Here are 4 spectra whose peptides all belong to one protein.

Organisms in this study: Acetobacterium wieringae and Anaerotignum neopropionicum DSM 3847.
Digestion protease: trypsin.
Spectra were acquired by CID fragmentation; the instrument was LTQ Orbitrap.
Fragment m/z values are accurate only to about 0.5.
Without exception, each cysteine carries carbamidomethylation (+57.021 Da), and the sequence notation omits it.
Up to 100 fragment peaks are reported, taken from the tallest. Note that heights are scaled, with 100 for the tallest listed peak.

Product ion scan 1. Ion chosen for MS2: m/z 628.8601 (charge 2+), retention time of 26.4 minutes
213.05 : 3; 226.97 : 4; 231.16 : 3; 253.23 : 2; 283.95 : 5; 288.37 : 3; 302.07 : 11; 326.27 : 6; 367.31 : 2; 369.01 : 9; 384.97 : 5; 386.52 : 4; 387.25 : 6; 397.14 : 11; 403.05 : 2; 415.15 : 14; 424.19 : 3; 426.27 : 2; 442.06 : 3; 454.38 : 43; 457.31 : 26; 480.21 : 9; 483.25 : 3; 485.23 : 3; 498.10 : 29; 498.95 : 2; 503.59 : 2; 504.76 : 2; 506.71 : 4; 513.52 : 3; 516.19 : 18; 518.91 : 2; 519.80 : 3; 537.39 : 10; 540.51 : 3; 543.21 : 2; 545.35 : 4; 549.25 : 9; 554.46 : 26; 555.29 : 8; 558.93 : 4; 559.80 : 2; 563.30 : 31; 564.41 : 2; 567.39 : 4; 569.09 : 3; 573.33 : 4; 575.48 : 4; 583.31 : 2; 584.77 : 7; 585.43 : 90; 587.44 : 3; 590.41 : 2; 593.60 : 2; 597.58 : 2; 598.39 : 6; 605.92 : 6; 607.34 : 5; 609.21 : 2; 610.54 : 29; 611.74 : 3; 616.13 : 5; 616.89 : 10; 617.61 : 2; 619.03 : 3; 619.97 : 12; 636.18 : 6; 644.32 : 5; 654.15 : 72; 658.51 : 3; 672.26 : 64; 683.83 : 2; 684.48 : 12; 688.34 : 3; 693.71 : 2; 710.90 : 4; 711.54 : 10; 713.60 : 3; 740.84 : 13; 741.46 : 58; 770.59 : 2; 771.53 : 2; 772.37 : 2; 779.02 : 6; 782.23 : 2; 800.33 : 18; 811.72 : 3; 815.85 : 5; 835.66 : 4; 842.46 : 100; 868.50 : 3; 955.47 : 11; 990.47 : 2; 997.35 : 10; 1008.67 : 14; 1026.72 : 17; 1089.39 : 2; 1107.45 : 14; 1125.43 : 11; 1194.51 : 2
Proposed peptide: ETAITGVKPEVL
Chance of being right: 0.99
Not ruled out: none
Labelled peaks:
302.07	b3
387.25	a4
397.14	b4-H2O
415.15	b4
457.31	y4
498.10	b5-H2O
498.95	b5-H2O iso1
516.19	b5
563.30	b11++
567.39	y5-H2O
573.33	b6
585.43	y5
619.97	precursor-H2O++
654.15	b7-H2O
672.26	b7
684.48	y6
741.46	y7
800.33	b8
842.46	y8
955.47	y9
1008.67	b10-H2O or y10-H2O
1026.72	y10 or b10
1107.45	b11-H2O
1125.43	b11

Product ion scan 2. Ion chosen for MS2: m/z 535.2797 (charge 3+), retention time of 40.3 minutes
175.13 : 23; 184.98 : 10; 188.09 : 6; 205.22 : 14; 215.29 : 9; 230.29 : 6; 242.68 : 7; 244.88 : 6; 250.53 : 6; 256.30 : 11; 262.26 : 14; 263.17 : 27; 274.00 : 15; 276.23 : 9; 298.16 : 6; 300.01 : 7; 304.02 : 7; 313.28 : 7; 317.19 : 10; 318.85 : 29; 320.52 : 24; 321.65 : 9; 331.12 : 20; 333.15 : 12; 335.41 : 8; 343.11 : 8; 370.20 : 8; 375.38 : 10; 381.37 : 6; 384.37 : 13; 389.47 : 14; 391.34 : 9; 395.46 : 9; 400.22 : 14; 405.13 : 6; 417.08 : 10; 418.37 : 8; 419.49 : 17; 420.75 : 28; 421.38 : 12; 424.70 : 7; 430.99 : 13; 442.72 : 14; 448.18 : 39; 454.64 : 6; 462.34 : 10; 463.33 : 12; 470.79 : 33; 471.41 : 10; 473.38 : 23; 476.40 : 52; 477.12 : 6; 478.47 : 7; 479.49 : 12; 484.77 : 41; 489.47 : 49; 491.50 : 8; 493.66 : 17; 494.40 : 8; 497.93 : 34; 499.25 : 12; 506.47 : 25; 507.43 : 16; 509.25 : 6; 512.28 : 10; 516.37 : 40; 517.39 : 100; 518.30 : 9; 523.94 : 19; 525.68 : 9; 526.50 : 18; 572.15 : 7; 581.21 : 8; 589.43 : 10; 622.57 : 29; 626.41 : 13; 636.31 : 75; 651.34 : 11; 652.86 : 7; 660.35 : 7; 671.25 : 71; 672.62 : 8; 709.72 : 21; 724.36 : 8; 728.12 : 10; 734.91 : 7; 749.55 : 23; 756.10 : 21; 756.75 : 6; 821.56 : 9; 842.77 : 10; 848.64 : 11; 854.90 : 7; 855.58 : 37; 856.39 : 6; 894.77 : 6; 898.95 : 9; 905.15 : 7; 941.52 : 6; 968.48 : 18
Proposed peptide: NAISQLEVICGRPF
Chance of being right: 0.99
Not ruled out: none
Labelled peaks:
263.17	y2
318.85	y5++
375.38	y6++
419.49	b8-H2O++ or y3
424.70	y7++
476.40	y4
484.77	b9++
489.47	y8++
636.31	y5
671.25	b12++
749.55	y6
848.64	y7
855.58	b8
856.39	b8 iso1
968.48	b9

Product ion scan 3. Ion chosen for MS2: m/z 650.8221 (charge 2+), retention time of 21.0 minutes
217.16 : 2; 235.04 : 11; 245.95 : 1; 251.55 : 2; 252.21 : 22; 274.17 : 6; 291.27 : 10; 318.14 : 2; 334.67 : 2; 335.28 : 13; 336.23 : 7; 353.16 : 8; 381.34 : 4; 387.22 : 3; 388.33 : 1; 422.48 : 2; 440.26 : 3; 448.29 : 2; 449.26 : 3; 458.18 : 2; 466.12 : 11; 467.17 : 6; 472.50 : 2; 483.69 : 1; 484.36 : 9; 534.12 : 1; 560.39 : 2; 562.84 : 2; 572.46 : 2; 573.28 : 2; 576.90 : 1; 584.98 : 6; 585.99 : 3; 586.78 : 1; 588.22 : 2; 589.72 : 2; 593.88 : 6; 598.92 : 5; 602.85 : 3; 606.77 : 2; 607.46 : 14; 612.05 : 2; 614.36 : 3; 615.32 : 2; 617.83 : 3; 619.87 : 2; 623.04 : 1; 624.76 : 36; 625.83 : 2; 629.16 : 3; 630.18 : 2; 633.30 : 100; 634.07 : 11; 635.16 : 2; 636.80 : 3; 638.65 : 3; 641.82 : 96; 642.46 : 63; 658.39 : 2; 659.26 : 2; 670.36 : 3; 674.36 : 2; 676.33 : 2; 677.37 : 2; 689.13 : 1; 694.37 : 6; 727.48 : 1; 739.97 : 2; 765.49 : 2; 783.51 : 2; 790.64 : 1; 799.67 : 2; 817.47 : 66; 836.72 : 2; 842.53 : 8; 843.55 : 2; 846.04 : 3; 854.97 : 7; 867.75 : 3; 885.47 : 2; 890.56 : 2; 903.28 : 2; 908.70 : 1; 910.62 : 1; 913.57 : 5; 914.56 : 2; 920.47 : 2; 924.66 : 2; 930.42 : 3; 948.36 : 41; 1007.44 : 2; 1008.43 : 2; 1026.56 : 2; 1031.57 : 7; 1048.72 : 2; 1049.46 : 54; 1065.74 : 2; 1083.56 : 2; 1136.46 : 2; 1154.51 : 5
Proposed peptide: NHTMPIPEYAK
Chance of being right: 0.99
Not ruled out: none
Labelled peaks:
235.04	b2-NH3
252.21	b2
291.27	b5++
335.28	b3-H2O
353.16	b3
381.34	y3
466.12	b4-H2O
484.36	b4
593.88	y10++
607.46	y5
641.82	precursor-H2O++
676.33	b6-H2O
694.37	b6
817.47	y7
920.47	b8
930.42	y8-H2O
948.36	y8
1031.57	y9-H2O
1049.46	y9
1154.51	b10

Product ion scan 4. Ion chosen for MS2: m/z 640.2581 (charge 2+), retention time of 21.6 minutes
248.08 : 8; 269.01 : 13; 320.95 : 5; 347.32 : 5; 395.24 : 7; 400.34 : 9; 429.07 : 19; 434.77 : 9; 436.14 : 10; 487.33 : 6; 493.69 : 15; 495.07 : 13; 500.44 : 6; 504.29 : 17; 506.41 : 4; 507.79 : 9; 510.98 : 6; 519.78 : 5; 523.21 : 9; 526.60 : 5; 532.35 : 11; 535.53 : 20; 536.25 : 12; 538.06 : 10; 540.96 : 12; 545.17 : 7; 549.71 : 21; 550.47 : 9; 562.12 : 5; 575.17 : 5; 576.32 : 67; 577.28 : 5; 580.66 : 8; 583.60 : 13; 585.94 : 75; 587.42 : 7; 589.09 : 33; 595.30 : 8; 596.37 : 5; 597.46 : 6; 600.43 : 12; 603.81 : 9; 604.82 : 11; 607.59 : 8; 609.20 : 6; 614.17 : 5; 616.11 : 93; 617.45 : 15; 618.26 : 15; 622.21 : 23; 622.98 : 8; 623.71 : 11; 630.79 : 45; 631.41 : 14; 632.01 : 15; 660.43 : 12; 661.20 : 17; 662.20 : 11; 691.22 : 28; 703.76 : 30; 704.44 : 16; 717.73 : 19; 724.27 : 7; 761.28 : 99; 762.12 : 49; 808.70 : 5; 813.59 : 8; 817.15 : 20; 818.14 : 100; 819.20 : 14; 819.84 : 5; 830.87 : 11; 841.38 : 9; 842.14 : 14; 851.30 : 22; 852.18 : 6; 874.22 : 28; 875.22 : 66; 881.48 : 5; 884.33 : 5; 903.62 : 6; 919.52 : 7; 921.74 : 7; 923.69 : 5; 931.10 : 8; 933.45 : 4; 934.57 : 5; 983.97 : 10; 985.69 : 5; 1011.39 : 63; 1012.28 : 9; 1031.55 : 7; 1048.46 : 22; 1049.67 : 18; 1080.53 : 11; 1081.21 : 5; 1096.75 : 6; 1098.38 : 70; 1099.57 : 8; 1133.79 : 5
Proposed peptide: KGYNIDCCSY
Chance of being right: 0.99
Not ruled out: none
Labelled peaks:
269.01	y2
429.07	y3
576.32	b5
577.28	b5 iso1
589.09	y4
630.79	precursor-H2O++
691.22	b6
817.15	y6
851.30	b7
852.18	b7 iso1
1011.39	b8
1012.28	b8 iso1
1098.38	b9
1099.57	b9 iso1

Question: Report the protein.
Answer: R-phenyllactate dehydratase subunit alpha (fldB, A0A136WE19, Anaerotignum neopropionicum).

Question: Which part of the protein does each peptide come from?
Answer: KGYNIDCCSY (79-88), ETAITGVKPEVL (101-112), NHTMPIPEYAK (159-169), NAISQLEVICGRPF (178-191).

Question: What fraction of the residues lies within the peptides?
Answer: The sequence coverage is 47 of 422 residues, equal to 11%.